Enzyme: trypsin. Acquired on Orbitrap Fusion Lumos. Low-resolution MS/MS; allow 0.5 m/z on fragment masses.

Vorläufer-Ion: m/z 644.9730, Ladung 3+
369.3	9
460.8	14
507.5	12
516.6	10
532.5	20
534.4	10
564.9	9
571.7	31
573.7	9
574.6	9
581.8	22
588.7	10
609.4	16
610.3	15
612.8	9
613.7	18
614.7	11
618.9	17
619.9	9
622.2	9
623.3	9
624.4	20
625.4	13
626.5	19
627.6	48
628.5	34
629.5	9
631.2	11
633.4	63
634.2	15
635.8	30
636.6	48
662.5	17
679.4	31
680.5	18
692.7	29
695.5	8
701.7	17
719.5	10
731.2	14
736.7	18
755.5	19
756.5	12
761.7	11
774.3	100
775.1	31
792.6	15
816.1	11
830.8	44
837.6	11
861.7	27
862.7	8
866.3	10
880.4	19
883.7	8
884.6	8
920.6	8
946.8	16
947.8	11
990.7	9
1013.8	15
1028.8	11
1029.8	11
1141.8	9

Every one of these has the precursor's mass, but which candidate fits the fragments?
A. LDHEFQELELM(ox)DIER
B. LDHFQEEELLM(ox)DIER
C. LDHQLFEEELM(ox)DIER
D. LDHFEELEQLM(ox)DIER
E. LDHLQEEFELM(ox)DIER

Choice D (LDHFEELEQLM(ox)DIER). Matching b and y ions: 11 for A, 10 for B, 10 for C, 14 for D and 11 for E.

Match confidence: 0.99
Annotation: {"627.6": "b(10)++", "679.4": "y(5)", "571.7": "b(9)++", "581.8": "y(9)++", "532.5": "y(4)", "680.5": "y(5) M+1", "792.6": "y(6)", "460.8": "y(7)++", "507.5": "b(8)++", "920.6": "y(7)"}